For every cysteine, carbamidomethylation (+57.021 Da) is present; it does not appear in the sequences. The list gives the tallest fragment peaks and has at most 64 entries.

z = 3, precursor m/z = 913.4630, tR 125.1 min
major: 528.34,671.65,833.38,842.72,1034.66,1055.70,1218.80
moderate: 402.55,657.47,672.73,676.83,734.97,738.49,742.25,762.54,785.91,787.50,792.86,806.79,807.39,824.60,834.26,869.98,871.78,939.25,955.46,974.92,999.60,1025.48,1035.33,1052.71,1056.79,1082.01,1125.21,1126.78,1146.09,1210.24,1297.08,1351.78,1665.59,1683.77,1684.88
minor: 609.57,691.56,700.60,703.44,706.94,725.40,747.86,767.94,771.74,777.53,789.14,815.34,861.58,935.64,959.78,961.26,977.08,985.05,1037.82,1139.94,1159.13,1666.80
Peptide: GDGPYSLTAVIHSAQDAPSEAPTAVGVK
Probability correct: 0.99
Alternatives: none close
Share of listed intensity explained: 62%
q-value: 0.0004
From protein: Contactin-1 (CNTN1, Q28106)
Position in protein: 791-818
Protein's organism: Bos taurus
Precursor neutral mass: 2737.367 Da
Assigned peaks:
y11²⁺ 528.34
y7 671.65
y7 13C 672.73
y8-NH3 725.40
y8 742.25
b16²⁺ 806.79
y17²⁺ 833.38
b17²⁺ 842.72
y19²⁺ 939.25
y20²⁺ 974.92
y21²⁺ or b21-H2O²⁺ 1025.48
b21²⁺ 1034.66
y11 1055.70
y11 13C 1056.79
y22²⁺ 1082.01
y12 1126.78
b25²⁺ 1218.80
b27²⁺ 1297.08
b17 1683.77
b17 13C 1684.88

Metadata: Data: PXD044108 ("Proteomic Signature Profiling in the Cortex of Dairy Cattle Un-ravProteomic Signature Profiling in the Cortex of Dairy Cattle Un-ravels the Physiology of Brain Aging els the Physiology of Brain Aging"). Organism: Bos taurus. Sample conditions: material: brain cortex; health: healthy; treatment: aged (16-24 years). Proteins were cut into peptides with trypsin. Instrument: LTQ Orbitrap; fragmentation: CID. Fragment tolerance: 0.5 m/z.